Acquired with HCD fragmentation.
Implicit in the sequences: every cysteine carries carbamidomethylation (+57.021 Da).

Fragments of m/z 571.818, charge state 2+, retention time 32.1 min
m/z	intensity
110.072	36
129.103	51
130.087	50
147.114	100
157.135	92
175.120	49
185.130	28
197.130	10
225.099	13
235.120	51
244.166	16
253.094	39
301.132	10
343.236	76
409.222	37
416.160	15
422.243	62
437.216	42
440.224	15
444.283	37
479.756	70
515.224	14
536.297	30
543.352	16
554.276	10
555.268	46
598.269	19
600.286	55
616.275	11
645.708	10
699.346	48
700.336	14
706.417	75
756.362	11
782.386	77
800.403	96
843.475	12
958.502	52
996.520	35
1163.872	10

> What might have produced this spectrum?
1. AIDHYVTPVK (prob. 99%)

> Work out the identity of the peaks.
imm H 110.072; y1-H2O 129.103; y1-NH3 130.087; y1 147.114; a2 157.135; b2 185.130; PV internal 197.130; DH-CO internal 225.099; DH internal 253.094; HY internal 301.132; y3 343.236; a4 409.222; DHY internal 416.160; y7^2 422.243; b4 437.216; b8-H2O^2 440.224; y4 444.283; y8^2 479.756; DHYV internal 515.224; y9^2 536.297; y5 543.352; b5 600.286; b6 699.346; y6 706.417; b7-H2O 782.386; b7 800.403; y7 843.475; y8 958.502; b9 996.520

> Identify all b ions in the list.
b2, b4, b5, b6, b7 and b9.

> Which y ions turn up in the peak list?
y1, y3, y4, y5, y6, y7, y8 and y9.